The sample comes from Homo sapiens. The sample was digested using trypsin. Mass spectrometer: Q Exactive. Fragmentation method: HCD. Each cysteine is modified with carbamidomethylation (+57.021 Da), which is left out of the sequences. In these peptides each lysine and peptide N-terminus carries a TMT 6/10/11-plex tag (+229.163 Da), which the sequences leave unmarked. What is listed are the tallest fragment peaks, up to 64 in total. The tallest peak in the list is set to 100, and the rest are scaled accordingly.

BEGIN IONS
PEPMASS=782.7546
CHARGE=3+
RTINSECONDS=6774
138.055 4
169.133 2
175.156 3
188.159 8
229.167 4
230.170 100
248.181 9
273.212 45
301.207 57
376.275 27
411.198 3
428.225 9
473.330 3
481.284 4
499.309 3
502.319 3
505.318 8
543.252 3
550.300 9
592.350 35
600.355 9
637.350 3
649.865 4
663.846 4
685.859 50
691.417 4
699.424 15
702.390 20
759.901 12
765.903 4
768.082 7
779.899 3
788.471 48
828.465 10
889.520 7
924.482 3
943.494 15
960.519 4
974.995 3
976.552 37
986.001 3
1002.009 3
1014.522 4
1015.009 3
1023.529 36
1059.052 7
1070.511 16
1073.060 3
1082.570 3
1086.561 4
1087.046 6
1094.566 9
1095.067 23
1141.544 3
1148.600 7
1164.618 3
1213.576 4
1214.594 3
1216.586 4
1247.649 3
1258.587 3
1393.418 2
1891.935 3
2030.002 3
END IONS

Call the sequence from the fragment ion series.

The precursor at m/z 782.7546 with charge 3+ has a neutral mass of 2345.242 Da.

From a start of water plus a proton (19.018), the y ions read from the C-terminal end:
y1 376.275: +357.257 = K(+229.16)
y2 505.318: +129.043 = E
y3 592.350: +87.032 = S
y4 691.417: +99.067 = V
y5 788.471: +97.054 = P
y6 889.520: +101.049 = T
y7 976.552: +87.032 = S
y9 1148.600: +172.048 = a gap that fits D + G (order open)
Beyond the last y ion, up to the whole peptide (MH+): 1197.65 = a gap (residues unknown)

b series | from N-terminus | start H+ (1.007):
b1 301.207: +300.200 = A with the terminal +229.16
b3 499.309: +198.102 = a gap that fits P + T (order open)
b4 600.355: +101.046 = T
b5 699.424: +99.069 = V
b6 828.465: +129.041 = E
b7 943.494: +115.029 = D

Across the two ladders, b 943.494 to the complement of y 1148.600: 255.16 = a gap that fits R + V (order open)

Partial sequence: A(198.102 Da)TVED(255.16 Da)(172.048 Da)STPVSEK.

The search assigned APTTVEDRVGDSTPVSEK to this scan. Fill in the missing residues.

198.102 Da is PT, whose residues add up to 198.100.
255.16 Da is RV, whose residues add up to 255.170.
172.048 Da is GD, whose residues add up to 172.048.
The whole peptide comes to 2345.248 Da, against 2345.242 measured.

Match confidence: 0.99
Fragment assignments:
* 230.170 = whole tag
* 301.207 = b1
* 685.859 = b11^2
* 788.471 = y5
* 273.212 = a1
* 976.552 = y7
* 1023.529 = y17^2
* 592.350 = y3
* 376.275 = y1
* 702.390 = y11^2
* 943.494 = b7
* 699.424 = b5
* 759.901 = y12^2
* 828.465 = b6
* 428.225 = internal-DRVG
* 600.355 = b4
* 550.300 = b8^2
* 505.318 = y2
* 1148.600 = y9
* 889.520 = y6
* 691.417 = y4
* 1014.522 = y17-H2O^2
* 1082.570 = b8-NH3
* 1015.009 = y17-NH3^2
* 924.482 = y15^2
* 779.899 = b13^2
* 974.995 = y16^2
* 499.309 = b3
* 986.001 = b17^2